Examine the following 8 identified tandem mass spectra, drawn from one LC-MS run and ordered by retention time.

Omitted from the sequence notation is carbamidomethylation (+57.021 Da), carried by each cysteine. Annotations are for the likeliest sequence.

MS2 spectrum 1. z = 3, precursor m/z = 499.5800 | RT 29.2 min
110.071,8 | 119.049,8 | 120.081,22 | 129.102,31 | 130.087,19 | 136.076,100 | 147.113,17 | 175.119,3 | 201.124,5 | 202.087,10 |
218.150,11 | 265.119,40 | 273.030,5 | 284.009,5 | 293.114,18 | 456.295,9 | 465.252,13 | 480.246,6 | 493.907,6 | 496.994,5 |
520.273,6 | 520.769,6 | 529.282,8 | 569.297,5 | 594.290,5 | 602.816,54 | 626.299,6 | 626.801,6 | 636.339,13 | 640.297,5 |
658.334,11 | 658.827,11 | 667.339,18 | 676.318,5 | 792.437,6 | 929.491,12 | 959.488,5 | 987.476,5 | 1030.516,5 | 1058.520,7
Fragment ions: {"imm. H": 110.071, "imm. F": 120.081, "y1-H2O": 129.102, "y1-NH3": 130.087, "imm. Y": 136.076, "y1": 147.113, "y2-NH3": 201.124, "y2": 218.150, "a2": 265.119, "b2": 293.114, "y8^2": 465.252, "precursor-NH3^3": 493.907, "y9-H2O^2": 520.273, "y9-NH3^2": 520.769, "y9^2": 529.282, "internal-FQHR": 569.297, "y10^2": 602.816, "y6": 636.339, "b10^2": 640.297, "y11-H2O^2": 658.334, "y11-NH3^2": 658.827, "y11^2": 667.339, "y7": 792.437, "y8": 929.491}
Potential peptides:
#1 YEFQHRPSSFAK | 99%
Molecular formula: C69H97N19O19 | Monoisotopic mass: 1495.7208 Da | Bonds covered: 8 of 11 | Organism: Homo sapiens | Precursor neutral mass: 1495.718 Da

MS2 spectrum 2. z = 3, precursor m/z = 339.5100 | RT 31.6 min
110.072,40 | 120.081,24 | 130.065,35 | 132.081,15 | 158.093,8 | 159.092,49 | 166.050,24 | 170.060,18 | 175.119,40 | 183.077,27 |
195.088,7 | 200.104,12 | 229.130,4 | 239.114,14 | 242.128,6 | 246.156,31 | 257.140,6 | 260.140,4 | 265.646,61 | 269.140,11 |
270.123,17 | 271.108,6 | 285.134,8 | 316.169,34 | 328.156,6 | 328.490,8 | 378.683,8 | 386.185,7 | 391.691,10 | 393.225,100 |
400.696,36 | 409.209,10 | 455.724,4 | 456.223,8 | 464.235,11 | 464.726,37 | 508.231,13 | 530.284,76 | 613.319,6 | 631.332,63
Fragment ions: {"imm. H": 110.072, "imm. F": 120.081, "y1-NH3": 158.093, "imm. W": 159.092, "y1": 175.119, "b2-NH3": 183.077, "b2": 200.104, "y2-NH3": 229.130, "internal-TH": 239.114, "y2": 246.156, "internal-HF-CO": 257.140, "y4^2": 265.646, "internal-HF": 285.134, "y5^2": 316.169, "b3": 386.185, "y3": 393.225, "y6-NH3^2": 400.696, "y6^2": 409.209, "y7-H2O^2": 464.235, "y7-NH3^2": 464.726, "y4": 530.284, "y5-H2O": 613.319, "y5": 631.332}
Potential peptides:
#1 AQWTHFAR | 90%
Molecular formula: C47H65N15O11 | Monoisotopic mass: 1015.4988 Da | Bonds covered: 6 of 7 | Organism: Homo sapiens | Precursor neutral mass: 1015.508 Da

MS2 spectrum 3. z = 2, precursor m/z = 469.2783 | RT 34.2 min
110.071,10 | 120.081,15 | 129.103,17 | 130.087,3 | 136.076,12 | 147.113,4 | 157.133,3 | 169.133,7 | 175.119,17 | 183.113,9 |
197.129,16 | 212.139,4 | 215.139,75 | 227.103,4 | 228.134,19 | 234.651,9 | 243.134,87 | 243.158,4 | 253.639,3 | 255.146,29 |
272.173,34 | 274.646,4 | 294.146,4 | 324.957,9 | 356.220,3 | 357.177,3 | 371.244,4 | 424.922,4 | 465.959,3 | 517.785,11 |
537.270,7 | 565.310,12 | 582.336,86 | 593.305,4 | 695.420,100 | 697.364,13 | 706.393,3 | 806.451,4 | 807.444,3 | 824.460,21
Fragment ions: {"internal-PV-CO": 169.133, "y1": 175.119, "internal-PV": 197.129, "a2": 215.139, "internal-IN": 228.134, "y4^2": 234.651, "b2": 243.134, "y2-NH3": 255.146, "y2": 272.173, "b3": 356.220, "internal-EIN": 357.177, "y3": 371.244, "y5-NH3": 565.310, "y5": 582.336, "y6": 695.420, "y7-H2O": 806.451, "y7-NH3": 807.444, "y7": 824.460}
Potential peptides:
#1 LEINPVPR | 99%
Molecular formula: C42H72N12O12 | Monoisotopic mass: 936.5393 Da | Bonds covered: 7 of 7 | Organism: Homo sapiens | Precursor neutral mass: 936.542 Da

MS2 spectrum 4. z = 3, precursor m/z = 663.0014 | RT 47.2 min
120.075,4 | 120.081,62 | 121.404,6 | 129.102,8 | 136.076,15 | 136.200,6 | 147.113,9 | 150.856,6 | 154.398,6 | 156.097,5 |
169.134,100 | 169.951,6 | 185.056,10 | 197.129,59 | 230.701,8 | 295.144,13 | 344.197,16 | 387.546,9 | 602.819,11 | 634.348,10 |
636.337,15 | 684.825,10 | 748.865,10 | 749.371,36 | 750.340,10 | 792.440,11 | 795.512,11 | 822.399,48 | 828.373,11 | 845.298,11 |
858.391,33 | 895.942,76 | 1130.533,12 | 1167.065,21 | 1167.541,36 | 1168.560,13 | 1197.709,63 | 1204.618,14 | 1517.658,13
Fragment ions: {"imm. F": 120.081, "y1-H2O": 129.102, "imm. Y": 136.076, "y1": 147.113, "a2": 169.134, "b2": 197.129, "internal-FF": 295.144, "b3": 344.197, "y10^2": 602.819, "y6": 636.337, "y12^2": 748.865, "y7": 792.440, "y13^2": 822.399, "y14^2": 895.942, "y10": 1204.618}
Potential peptides:
#1 PVFFYEFQHRPSSFAK | 90%
Molecular formula: C97H131N23O23 | Monoisotopic mass: 1985.9788 Da | Bonds covered: 7 of 15 | Organism: Homo sapiens | Precursor neutral mass: 1985.982 Da

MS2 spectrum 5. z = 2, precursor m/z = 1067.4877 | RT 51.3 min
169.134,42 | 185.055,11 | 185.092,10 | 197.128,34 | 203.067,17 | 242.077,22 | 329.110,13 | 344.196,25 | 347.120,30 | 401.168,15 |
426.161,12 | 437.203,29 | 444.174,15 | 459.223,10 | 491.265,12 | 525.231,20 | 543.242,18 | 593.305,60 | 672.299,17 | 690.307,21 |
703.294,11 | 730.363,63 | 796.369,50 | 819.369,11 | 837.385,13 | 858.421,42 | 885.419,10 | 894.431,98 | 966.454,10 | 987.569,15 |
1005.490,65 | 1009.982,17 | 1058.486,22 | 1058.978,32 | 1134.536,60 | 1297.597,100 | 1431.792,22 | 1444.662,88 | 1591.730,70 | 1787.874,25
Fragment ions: {"internal-PV-CO": 169.134, "b2-H2O": 185.055, "internal-SP": 185.092, "internal-PV": 197.128, "b2": 203.067, "b3-H2O": 242.077, "b4-H2O": 329.110, "internal-PVF": 344.196, "b4": 347.120, "b5-H2O": 426.161, "y4": 437.203, "b5": 444.174, "internal-PVFF": 491.265, "b6-H2O": 525.231, "b6": 543.242, "y5": 593.305, "b7-H2O": 672.299, "b7": 690.307, "y6": 730.363, "y12^2": 796.369, "b8-H2O": 819.369, "b8": 837.385, "y7": 858.421, "y14-H2O^2": 885.419, "y14^2": 894.431, "y16^2": 966.454, "y8": 1005.490, "y17^2": 1009.982, "precursor-H2O^2": 1058.486, "precursor-NH3^2": 1058.978, "y9": 1134.536, "y10": 1297.597, "y11": 1444.662, "y12": 1591.730}
Potential peptides:
#1 DSGSPVFFYEFQHRPSSF | 99%
Molecular formula: C100H132N24O29 | Monoisotopic mass: 2132.9592 Da | Bonds covered: 13 of 17 | Organism: Homo sapiens | Precursor neutral mass: 2132.961 Da

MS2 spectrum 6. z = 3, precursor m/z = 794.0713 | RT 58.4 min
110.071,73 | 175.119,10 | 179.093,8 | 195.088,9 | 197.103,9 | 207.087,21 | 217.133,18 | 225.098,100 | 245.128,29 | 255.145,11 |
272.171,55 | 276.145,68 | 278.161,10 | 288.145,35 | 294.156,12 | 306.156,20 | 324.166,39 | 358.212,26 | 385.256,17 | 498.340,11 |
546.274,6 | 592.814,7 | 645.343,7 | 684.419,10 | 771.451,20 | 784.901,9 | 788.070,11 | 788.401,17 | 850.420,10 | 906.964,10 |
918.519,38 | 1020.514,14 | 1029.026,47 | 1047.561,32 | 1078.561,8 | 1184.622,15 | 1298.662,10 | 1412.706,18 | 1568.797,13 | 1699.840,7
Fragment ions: {"imm. H": 110.071, "y1": 175.119, "a2": 197.103, "b2-H2O": 207.087, "internal-PF-CO": 217.133, "b2": 225.098, "internal-PF": 245.128, "y2-NH3": 255.145, "y2": 272.171, "b3-H2O": 306.156, "b3": 324.166, "internal-PFL": 358.212, "y3": 385.256, "y4": 498.340, "internal-PFLMG": 546.274, "y9^2": 592.814, "internal-PFLMGV": 645.343, "y5": 684.419, "y6": 771.451, "y13^2": 784.901, "precursor-H2O^3": 788.070, "precursor-NH3^3": 788.401, "y14^2": 850.420, "y15^2": 906.964, "y7": 918.519, "y17-NH3^2": 1020.514, "y17^2": 1029.026, "y8": 1047.561, "y18^2": 1078.561, "y9": 1184.622, "y10": 1298.662, "y11": 1412.706, "y13": 1568.797, "y14": 1699.840}
Potential peptides:
#1 HSVPFLMGVNNHEFSWLIPR | 99%
Molecular formula: C111H162N30O27S | Monoisotopic mass: 2379.1946 Da | Bonds covered: 16 of 19 | Organism: Homo sapiens | Precursor neutral mass: 2379.192 Da

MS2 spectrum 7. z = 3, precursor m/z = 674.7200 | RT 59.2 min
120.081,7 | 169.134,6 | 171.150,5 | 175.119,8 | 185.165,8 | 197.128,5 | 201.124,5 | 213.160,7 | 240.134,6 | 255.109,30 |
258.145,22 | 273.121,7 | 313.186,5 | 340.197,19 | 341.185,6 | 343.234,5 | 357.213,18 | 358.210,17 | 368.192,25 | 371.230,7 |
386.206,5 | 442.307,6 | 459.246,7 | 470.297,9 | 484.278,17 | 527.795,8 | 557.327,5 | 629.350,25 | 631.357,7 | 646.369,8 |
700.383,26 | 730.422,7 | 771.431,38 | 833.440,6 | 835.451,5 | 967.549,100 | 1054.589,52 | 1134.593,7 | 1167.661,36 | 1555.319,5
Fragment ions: {"imm. F": 120.081, "internal-PV-CO": 169.134, "y1": 175.119, "internal-LV-CO": 185.165, "internal-PV": 197.128, "internal-SI": 201.124, "internal-LV": 213.160, "internal-GSI-H2O": 240.134, "b4-H2O": 255.109, "internal-GSI": 258.145, "b4": 273.121, "internal-AAGL": 313.186, "internal-SGLV": 357.213, "a5": 358.210, "b5-H2O": 368.192, "internal-GSII": 371.230, "b5": 386.206, "y3": 459.246, "y9^2": 484.278, "y10^2": 527.795, "y5": 629.350, "y6": 700.383, "y7": 771.431, "y9": 967.549, "y10": 1054.589, "y11": 1167.661}
Potential peptides:
#1 AGGSIISGLVLSPVAAGLFHR | 99%
Molecular formula: C92H152N26O25 | Monoisotopic mass: 2021.1422 Da | Bonds covered: 10 of 20 | Organism: Homo sapiens | Precursor neutral mass: 2021.138 Da

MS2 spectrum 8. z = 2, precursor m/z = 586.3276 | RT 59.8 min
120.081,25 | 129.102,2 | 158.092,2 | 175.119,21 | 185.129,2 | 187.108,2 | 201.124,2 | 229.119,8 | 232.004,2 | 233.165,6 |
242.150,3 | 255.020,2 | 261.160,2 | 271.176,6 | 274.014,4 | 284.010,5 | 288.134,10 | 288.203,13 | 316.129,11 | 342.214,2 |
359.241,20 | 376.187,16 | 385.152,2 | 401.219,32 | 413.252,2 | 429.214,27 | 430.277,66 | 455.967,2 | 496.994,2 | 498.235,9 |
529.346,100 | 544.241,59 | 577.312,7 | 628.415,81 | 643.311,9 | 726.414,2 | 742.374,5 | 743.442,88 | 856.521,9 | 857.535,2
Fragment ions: {"imm. F": 120.081, "y1-NH3": 158.092, "y1": 175.119, "internal-AL": 185.129, "internal-LD-CO": 201.124, "internal-LD": 229.119, "internal-FL-CO": 233.165, "internal-VAA": 242.150, "internal-FL": 261.160, "y2-NH3": 271.176, "a3": 288.134, "y2": 288.203, "b3": 316.129, "y3-NH3": 342.214, "y3": 359.241, "internal-FLD": 376.187, "a4": 401.219, "y4-NH3": 413.252, "b4": 429.214, "y4": 430.277, "y5": 529.346, "b5": 544.241, "y6": 628.415, "b6": 643.311, "y7-NH3": 726.414, "b7": 742.374, "y7": 743.442, "y8": 856.521}
Potential peptides:
#1 (pyro)-QGFLDVVAALR | 99%
Molecular formula: C54H86N14O15 | Monoisotopic mass: 1170.6397 Da | Bonds covered: 8 of 10 | Organism: Homo sapiens | Precursor neutral mass: 1170.641 Da

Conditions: The sample was sourced from Homo sapiens. The fragmentation method was HCD.